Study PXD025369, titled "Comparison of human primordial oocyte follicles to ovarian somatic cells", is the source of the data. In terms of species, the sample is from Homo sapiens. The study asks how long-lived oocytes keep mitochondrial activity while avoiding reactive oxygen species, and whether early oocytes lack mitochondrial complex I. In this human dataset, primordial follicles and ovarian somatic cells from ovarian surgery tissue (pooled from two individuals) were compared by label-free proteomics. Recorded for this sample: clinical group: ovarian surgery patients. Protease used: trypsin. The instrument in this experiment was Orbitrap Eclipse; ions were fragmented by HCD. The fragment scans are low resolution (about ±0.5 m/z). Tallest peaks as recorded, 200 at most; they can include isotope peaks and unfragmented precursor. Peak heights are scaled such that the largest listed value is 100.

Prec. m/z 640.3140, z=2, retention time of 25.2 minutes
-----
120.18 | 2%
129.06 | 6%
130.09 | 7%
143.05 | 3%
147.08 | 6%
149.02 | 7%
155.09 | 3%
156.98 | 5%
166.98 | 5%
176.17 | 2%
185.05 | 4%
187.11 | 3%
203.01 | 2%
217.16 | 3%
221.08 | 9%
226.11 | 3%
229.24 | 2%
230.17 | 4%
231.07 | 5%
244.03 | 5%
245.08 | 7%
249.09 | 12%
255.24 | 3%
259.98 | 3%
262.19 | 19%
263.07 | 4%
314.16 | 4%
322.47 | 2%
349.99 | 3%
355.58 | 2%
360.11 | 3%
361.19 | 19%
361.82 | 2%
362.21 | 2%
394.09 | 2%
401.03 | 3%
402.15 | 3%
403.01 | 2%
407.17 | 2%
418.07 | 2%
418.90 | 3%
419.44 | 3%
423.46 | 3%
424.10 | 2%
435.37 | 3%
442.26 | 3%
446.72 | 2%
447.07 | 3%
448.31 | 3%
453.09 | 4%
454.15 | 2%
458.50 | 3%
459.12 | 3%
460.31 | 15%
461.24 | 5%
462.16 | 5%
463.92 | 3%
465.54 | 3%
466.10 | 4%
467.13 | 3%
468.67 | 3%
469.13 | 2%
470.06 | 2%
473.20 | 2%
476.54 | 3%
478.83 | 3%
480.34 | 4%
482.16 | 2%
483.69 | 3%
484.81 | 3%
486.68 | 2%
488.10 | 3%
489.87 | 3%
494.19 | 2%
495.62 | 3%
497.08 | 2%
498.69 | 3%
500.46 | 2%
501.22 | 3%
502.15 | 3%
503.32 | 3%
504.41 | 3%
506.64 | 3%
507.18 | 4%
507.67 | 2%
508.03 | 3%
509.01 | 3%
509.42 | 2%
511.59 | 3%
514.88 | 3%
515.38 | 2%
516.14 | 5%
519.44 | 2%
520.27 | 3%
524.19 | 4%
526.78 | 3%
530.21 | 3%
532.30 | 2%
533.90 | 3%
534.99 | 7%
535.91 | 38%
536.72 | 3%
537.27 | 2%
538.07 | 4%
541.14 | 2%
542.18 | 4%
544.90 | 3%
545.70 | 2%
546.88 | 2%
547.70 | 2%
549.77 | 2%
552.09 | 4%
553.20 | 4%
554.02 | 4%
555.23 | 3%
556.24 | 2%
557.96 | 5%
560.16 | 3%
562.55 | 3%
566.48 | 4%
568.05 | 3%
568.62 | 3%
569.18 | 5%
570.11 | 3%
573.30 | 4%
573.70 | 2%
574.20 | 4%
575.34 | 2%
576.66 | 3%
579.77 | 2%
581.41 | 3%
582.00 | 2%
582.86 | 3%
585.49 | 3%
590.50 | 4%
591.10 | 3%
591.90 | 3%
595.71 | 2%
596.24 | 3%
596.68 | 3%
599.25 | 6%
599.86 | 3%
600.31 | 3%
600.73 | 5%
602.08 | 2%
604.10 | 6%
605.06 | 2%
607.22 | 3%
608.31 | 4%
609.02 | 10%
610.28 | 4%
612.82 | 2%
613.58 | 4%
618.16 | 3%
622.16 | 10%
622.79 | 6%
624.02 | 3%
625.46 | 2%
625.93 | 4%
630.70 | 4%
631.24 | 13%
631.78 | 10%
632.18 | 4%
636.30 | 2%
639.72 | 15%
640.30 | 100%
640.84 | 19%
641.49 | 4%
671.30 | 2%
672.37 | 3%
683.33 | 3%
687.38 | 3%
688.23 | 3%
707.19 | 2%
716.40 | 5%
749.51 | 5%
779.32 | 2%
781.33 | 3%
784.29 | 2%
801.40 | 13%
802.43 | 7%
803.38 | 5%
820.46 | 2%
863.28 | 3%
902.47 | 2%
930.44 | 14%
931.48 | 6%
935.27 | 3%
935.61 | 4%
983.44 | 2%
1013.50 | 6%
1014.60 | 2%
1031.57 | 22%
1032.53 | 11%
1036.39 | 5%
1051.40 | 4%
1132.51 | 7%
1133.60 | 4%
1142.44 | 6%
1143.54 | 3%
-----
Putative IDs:
* M[Oxidation]TTENNIVVDK - firm, 99%
Molecular formula: C52H90N14O21S; Precursor mass error: +0.7 ppm; Explained intensity: 23%; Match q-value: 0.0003; Source protein: Tudor domain-containing protein 1 (TDRD1, Q9BXT4); Position in protein: 470-480; Protein's organism: Homo sapiens; Measured neutral mass: 1278.613 Da; Order not shown by the fragments: none
Peak assignments: y1-H2O (129.06) | y1-NH3 (130.09) | y1 (147.08) | a2 (221.08) | b2-H2O (231.07) | y2-NH3 (245.08) | b2 (249.09) | y2 (262.19) | y3 (361.19) | y4-H2O (442.26) | y4 (460.31) | y5 (573.30) | p-H2O 2+ (631.24) | y6 (687.38) | b6 (707.19) | y7 (801.40) | y7 M+1 (802.43) | b8-NH3 (902.47) | y8 (930.44) | y8 M+1 (931.48) | y9-H2O (1013.50) | y9 (1031.57) | y9 M+1 (1032.53) | y10 (1132.51)